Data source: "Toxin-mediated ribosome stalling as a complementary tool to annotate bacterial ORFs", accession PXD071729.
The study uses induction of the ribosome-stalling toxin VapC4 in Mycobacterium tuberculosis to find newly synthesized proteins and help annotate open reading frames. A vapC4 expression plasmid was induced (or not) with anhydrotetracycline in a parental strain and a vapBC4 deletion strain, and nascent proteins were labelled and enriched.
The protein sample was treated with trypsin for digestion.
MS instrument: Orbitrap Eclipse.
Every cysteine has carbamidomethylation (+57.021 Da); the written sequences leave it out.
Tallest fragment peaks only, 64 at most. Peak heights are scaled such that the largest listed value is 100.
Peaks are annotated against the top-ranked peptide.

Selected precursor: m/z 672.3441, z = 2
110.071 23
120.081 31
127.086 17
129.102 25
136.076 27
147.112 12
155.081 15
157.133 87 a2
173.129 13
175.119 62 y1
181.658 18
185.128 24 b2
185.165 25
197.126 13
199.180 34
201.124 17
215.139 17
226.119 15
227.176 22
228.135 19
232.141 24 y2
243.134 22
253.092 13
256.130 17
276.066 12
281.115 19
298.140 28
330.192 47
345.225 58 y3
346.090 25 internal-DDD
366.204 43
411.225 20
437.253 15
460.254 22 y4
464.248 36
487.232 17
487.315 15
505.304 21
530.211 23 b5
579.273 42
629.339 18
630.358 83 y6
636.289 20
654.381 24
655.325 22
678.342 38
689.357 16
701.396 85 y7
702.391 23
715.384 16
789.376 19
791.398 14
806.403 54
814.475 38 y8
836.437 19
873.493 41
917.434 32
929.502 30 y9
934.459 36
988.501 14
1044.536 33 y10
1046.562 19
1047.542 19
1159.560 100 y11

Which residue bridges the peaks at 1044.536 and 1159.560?
Subtraction gives 115.024, which matches the residue mass of aspartate (D) (115.027).

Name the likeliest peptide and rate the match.
AIDDDLAGLDLGR - 99%

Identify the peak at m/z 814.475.
The peak at m/z 814.475 is the ion y8, which here means the last 8 residues (LAGLDLGR), charge 1+.

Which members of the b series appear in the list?
b2 and b5.

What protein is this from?
Long-chain-fatty-acid--AMP ligase FadD23 (fadD23, P9WQ47), residues 280 to 292.